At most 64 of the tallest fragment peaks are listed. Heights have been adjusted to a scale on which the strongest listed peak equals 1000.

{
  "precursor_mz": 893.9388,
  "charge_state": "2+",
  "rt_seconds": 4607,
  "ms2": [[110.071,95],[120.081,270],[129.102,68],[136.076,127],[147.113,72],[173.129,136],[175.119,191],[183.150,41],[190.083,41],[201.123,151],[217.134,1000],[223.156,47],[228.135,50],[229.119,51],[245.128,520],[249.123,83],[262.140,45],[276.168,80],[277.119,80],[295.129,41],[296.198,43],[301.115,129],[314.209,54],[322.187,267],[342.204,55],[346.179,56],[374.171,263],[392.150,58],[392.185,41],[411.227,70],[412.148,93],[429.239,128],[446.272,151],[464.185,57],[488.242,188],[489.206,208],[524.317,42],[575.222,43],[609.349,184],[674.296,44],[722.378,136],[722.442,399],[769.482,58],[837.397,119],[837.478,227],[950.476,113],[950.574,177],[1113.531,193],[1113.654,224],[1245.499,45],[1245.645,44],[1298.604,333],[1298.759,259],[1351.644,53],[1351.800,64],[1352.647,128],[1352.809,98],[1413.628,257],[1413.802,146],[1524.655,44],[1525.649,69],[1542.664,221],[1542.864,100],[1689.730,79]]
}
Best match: PFEN(deam)GQYLDIYGITR
Certainty: good, 90%
Molecular formula: C82H119N19O26
Calculated mass: 1785.8574 Da
Share of listed intensity explained: 32%
Bonds covered: 5 of 14
Neutral mass: 1785.863 Da
Stretches of unproven order: P1-F2, N4-Y11, G12-I13
Ion assignments: F immonium = 120.081; Y immonium = 136.076; y1 = 175.119; a2 = 217.134; b2 = 245.128; y2 = 276.168; internal-N(deam)GQ = 301.115; internal-LDI = 342.204; a3 = 346.179; b3 = 374.171; internal-YLD = 392.185; y4 = 446.272

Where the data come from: Origin (species): Homo sapiens. Experimental condition: clinical group: histologically normal; time: adult; material: colon; extract: SDS-PAGE gel protein fractionation; method: gel fractionation, LTQ Orbitrap Elite; fraction: 14. Cleaved with trypsin. Note that fragmentation was by HCD.